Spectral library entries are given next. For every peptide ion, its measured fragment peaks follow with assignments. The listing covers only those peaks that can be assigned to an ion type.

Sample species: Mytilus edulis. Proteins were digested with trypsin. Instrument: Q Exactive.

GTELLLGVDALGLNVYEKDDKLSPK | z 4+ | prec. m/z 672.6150
(1435.749;0.30) (y12)
(1321.703;0.23) (y11)
(1222.627;0.72) (y10)
(1031.044;0.53) (y19(2+))
(952.997;0.61) (y17(2+))
(930.528;0.29) (y8)
(895.484;0.27) (y16(2+))
(859.968;0.44) (y15(2+))
(803.426;1.00) (y14(2+))
(802.427;0.23) (y7)
(718.375;0.25) (y12(2+))
(611.818;0.20) (y10(2+))
(401.202;0.25) (b4)
(357.175;0.22) (int DALG)
(331.197;0.33) (y3)
(288.117;0.36) (b3)
(285.155;0.20) (int GLN)
(270.108;0.46) (b3-H2O)
(244.164;0.51) (y2)
(243.133;0.25) (int EL)
(227.175;0.25) (int LL)
(215.138;0.75) (int EL-CO)
(199.180;0.35) (int LL-CO)
ID confidence: 99%